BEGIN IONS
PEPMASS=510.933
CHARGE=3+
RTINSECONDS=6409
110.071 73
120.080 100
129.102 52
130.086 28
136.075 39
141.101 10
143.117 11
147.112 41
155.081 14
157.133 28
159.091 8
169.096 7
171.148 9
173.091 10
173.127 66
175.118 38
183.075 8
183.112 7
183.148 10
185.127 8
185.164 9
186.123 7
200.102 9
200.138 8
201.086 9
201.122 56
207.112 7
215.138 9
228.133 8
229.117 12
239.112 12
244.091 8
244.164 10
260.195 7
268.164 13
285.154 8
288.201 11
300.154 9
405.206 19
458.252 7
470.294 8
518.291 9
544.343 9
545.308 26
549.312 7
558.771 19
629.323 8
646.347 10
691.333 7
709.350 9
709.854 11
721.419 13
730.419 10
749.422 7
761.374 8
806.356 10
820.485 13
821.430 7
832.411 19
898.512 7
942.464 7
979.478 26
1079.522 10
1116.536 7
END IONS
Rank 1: LSLTHFADQITER 99%
Calculated monoisotopic mass: 1529.7838 Da
Intensity explained: 48%
Order taken from the database: L3-T4, T11-E12
Assigned peaks: 175.118: y1; 405.206: y3; 518.291: y4; 646.347: y5; 761.374: y6; 832.411: y7; 979.478: y8; 1116.536: y9; 558.771: y9(2+); 709.350: y12(2+); 201.122: b2; 629.323: y5-17; 183.112: b2-18; 173.127: a2; 215.138: internal-LT; 239.112: internal-TH; 244.091: internal-DQ; 110.071: immonium H; 120.080: immonium F; 709.854: y12(2+) 13C

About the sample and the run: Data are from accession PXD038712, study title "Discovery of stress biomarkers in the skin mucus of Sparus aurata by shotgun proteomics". This one is from Sparus aurata. Sample conditions: material: skin mucus; treatment: hypoxia. The protease used was trypsin. Note that the instrument was Q Exactive.